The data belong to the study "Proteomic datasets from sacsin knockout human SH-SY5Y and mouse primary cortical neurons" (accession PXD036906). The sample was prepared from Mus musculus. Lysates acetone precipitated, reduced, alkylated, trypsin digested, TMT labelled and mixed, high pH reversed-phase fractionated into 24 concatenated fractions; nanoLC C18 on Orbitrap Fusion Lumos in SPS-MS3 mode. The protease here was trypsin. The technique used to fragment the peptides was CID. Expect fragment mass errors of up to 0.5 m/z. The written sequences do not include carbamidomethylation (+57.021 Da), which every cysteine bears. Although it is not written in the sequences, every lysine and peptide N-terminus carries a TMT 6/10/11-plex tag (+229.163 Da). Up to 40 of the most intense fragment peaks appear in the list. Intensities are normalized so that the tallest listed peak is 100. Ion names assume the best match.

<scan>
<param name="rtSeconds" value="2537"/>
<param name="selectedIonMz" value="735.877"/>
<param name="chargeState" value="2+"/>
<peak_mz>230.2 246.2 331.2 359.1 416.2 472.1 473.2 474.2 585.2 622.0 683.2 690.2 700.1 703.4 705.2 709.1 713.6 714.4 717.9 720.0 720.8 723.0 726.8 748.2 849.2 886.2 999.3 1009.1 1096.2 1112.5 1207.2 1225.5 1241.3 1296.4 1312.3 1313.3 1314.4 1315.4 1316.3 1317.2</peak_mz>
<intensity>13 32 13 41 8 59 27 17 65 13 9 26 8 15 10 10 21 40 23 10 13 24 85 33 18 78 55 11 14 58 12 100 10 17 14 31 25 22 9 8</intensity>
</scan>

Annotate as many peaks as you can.
246.2 -> y2 +AR, 622.0 -> y5 +CSE, 723.0 -> y6 +T, 886.2 -> y7 +Y, 999.3 -> y8 +I, 1112.5 -> y9 +L, 359.1 -> b1 +E, 472.1 -> b2 +L, 585.2 -> b3 +I, 748.2 -> b4 +Y, 849.2 -> b5 +T, 1009.1 -> b6 +C, 1096.2 -> b7 +S, 1225.5 -> b8 +E, 1296.4 -> b9 +A, 705.2 -> y6-H2O, 331.2 -> a1, 726.8 -> p-H2O++

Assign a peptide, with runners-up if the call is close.
* ELIYTCSEAR (near certain, 99%)

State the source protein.
Tyrosyl-DNA phosphodiesterase 1 (Tdp1, Q8BJ37), residues 43 to 52.

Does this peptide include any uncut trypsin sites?
No.

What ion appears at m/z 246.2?
At m/z 246.2: y2, corresponding to the last 2 residues (AR), charge 1+.